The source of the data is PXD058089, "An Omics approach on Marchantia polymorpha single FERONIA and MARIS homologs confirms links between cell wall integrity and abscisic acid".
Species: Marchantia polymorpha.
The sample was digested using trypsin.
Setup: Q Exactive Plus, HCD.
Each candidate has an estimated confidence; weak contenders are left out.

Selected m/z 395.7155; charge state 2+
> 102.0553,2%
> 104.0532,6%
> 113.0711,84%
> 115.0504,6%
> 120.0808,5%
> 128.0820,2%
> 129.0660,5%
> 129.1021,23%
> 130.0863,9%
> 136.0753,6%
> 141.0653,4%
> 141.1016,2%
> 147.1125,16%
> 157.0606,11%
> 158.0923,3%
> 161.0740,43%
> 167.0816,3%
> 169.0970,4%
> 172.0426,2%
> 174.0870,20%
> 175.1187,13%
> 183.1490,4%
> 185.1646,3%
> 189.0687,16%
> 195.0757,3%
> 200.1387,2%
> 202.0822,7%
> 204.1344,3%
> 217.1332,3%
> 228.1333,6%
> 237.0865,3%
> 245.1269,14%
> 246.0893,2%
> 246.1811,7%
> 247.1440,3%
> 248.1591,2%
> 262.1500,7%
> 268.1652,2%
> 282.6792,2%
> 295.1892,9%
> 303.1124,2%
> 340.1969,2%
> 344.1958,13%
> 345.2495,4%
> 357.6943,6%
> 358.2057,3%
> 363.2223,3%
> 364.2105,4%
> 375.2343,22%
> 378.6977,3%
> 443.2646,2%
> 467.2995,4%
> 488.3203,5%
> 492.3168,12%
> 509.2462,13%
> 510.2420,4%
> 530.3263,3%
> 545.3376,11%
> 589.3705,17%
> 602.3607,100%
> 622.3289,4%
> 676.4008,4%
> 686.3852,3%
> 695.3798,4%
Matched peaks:
y1 +R	175.1187
y2 +S	262.1500
y3 +I	375.2343
y4 +I	488.3203
y5 +G	545.3376
y6 +G	602.3607
b2 +GM	189.0687
b3 +G	246.0893
b4 +G	303.1124
y1-NH3	158.0923
y2-NH3	245.1269
y3-NH3	358.2057
a2	161.0740
internal GGI	228.1333
M immonium	104.0532
Possible sequences:
* GMGGIISR - 99%
Elemental formula: C32H59N11O10S
Observed mass: 789.416 Da